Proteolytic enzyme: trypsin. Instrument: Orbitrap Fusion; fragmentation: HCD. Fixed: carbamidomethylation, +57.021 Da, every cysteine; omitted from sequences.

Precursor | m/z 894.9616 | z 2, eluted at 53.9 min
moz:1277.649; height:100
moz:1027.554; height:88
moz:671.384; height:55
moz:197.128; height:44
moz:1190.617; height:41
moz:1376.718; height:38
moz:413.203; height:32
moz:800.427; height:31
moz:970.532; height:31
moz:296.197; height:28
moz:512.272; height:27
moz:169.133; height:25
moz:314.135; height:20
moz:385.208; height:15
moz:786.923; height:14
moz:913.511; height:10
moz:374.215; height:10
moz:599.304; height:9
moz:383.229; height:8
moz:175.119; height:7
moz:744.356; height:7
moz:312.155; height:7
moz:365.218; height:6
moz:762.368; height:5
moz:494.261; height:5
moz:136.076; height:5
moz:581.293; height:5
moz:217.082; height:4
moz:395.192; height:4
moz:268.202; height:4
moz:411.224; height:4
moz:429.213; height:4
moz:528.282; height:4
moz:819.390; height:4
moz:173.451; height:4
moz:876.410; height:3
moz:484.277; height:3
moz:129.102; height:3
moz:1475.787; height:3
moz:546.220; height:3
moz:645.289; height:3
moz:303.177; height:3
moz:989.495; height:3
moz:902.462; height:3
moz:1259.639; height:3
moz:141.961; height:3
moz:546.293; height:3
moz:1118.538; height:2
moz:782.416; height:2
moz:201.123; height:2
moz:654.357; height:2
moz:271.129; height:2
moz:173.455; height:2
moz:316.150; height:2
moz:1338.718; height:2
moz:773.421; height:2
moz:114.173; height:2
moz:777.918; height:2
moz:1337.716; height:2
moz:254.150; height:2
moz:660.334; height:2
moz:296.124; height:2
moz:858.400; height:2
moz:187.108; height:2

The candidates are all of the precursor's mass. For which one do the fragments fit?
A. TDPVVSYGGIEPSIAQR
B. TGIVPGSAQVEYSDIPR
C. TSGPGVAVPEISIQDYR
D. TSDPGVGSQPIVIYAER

Option A. For the b and y ions, the match counts are 23 for A, 1 for B, 1 for C and 1 for D.

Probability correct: 0.99
Annotated peaks:
| m/z | ion |
|---|---|
| 136.076 | immonium Y |
| 169.133 | PV-CO internal |
| 175.119 | y1 |
| 187.108 | VS internal |
| 197.128 | PV internal |
| 201.123 | SI internal |
| 217.082 | b2 |
| 296.124 | b3-H2O |
| 296.197 | PVV internal |
| 303.177 | y2 |
| 312.155 | DPV internal |
| 314.135 | b3 |
| 374.215 | y3 |
| 383.229 | PVVS internal |
| 385.208 | a4 |
| 395.192 | b4-H2O |
| 411.224 | DPVV internal |
| 413.203 | b4 |
| 484.277 | a5 |
| 494.261 | b5-H2O |
| 512.272 | b5 |
| 546.293 | PVVSY internal |
| 581.293 | b6-H2O |
| 599.304 | b6 |
| 654.357 | y6-NH3 |
| 671.384 | y6 |
| 744.356 | b7-H2O |
| 762.368 | b7 |
| 777.918 | y15-H2O²⁺ |
| 782.416 | y7-H2O |
| 786.923 | y15²⁺ |
| 800.427 | y7 |
| 819.390 | b8 |
| 858.400 | b9-H2O |
| 876.410 | b9 |
| 913.511 | y8 |
| 970.532 | y9 |
| 989.495 | b10 |
| 1027.554 | y10 |
| 1118.538 | b11 |
| 1190.617 | y11 |
| 1259.639 | y12-H2O |
| 1277.649 | y12 |
| 1376.718 | y13 |
| 1475.787 | y14 |